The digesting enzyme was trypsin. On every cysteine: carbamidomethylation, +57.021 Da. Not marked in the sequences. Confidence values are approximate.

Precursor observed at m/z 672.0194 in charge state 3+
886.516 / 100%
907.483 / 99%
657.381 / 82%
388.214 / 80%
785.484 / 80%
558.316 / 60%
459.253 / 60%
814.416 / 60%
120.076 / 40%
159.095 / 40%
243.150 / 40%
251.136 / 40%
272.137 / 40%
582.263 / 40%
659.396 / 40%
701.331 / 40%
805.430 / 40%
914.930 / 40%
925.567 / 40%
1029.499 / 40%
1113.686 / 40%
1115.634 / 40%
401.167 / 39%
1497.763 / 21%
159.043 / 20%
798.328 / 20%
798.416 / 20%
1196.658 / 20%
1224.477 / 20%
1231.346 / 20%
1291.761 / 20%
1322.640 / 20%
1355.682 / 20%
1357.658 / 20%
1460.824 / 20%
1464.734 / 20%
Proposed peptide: TVWVDYHNITQVVAVGGR
P(correct): 90%
Modifications: none | Elemental formula: C91H140N26O26 | Theoretical neutral mass: 2013.0432 Da | Share of listed intensity explained: 51% | Bonds covered: 8 of 17 | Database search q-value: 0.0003 | Measured neutral mass: 2013.036 Da
Marked peaks:
y9 886.516
y16^2 907.483
y7 657.381
y4 388.214
y8 785.484
y6 558.316
y5 459.253
y15^2 814.416
imm W 159.095
y3-NH3 272.137
b14-NH3^2 805.430
b11 1357.658